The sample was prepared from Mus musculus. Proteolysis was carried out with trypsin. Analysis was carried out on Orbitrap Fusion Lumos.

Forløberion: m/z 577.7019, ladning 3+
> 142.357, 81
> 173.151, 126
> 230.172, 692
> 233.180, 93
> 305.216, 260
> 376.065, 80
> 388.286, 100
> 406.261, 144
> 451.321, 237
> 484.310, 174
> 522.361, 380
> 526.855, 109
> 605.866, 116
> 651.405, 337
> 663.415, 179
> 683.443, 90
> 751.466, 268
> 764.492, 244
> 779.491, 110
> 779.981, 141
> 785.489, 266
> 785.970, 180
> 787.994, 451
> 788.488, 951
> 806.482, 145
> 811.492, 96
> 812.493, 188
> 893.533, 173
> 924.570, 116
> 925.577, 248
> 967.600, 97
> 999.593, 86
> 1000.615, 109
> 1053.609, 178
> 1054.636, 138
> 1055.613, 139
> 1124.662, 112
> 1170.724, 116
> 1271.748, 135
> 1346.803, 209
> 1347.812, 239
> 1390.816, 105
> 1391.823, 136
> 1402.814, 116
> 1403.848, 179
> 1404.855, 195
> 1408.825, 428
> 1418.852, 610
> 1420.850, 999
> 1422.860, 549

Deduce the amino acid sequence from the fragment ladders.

For precursor m/z 577.7019 and charge 3+: neutral mass 1730.084 Da.

The y ladder begins at 19.018 (water plus a proton) and is read from the C-terminus:
y1 451.321: +432.303 = K(+304.21)
y2 522.361: +71.040 = A
y3 651.405: +129.044 = E
y4 764.492: +113.087 = L/I
y5 893.533: +129.041 = E
Last y -> MH+ (whole peptide): 837.56 = a mass that would fit K(+304.21) + T, after taking off the terminal +304.21

Take a proton (1.007) as the start and read the b series from the N-terminus:
b1 406.261: +405.254 = T with the terminal +304.21
b3 967.600: +561.339 = a mass that would fit E + K(+304.21)

Between the cleavages of b 406.261 and y 893.533, by the precursor mass: 432.30 = K(+304.21)

The matching peptide is (+304.21)-TK(+304.21)EIEAK(+304.21); 1730.076 Da is its calculated mass. Telling L from I takes more than these masses.

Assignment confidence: very strong
Peak identities:
522.36	y2
651.41	y3
305.22	intact tag
764.49	y4
451.32	y1
663.42	y6++
484.31	b3++
893.53	y5
406.26	b1
967.60	b3